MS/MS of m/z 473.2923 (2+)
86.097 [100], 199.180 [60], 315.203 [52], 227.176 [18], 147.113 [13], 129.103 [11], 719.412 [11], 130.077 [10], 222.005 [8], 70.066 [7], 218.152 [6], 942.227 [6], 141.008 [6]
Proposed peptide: IIVGTFPAK - 99%
Elemental formula: C46H76N10O11
Monoisotopic mass: 944.5695 Da
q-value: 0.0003
Protein: RNA methylase family protein UPF0020, putative (SPD_0341, A0A0H2ZS09)
Protein positions: 61-69
Residues whose order the peaks leave open: V3-F6
Peak identities:
86.097 [100] [imm. L/I], 199.180 [60] [a(2)], 315.203 [52] [y(3)], 227.176 [18] [b(2)], 147.113 [13] [y(1)], 129.103 [11] [y(1)-H2O], 719.412 [11] [y(7)], 130.077 [10] [?], 222.005 [8] [?], 70.066 [7] [imm. P], 218.152 [6] [y(2)], 942.227 [6] [?], 141.008 [6] [?]

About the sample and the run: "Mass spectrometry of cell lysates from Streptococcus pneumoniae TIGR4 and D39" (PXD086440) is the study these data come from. Species listed for the study: Streptococcus pneumoniae TIGR4 and Streptococcus pneumoniae D39. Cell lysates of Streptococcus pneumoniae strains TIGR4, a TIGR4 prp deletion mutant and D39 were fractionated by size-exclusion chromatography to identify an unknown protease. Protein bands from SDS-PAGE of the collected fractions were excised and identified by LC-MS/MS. Protease for the digest: trypsin. The data come from Q Exactive HF.